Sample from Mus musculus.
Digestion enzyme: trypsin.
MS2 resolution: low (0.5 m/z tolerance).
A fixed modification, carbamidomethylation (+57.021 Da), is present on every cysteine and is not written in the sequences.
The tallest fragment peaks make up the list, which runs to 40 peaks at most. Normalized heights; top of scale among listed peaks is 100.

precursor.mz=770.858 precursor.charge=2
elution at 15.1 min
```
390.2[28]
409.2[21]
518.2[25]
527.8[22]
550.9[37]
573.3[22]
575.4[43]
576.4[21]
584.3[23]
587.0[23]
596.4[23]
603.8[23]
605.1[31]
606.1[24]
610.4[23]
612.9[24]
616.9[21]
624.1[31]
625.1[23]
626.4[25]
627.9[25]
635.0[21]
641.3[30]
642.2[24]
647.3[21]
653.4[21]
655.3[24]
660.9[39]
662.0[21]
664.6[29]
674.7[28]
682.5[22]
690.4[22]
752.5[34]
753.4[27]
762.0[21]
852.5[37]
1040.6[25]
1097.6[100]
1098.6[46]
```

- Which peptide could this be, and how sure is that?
  GSGGGQGSTNYGKSQR - near certain

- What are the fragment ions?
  [(1097.6, "y10"), (1098.6, "y10 isotope"), (575.4, "y5"), (852.5, "y7"), (390.2, "y3"), (1040.6, "y9"), (762.0, "prec-H2O 2+"), (576.4, "y5 isotope")]

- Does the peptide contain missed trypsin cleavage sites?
  The number of missed sites is 1: after K13.

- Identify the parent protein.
  Heterogeneous nuclear ribonucleoprotein A/B (Hnrnpab, Q99020), residues 259 to 274.

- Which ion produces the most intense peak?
  At m/z 1097.6: y10, corresponding to the last 10 residues (GSTNYGKSQR), charge 1+.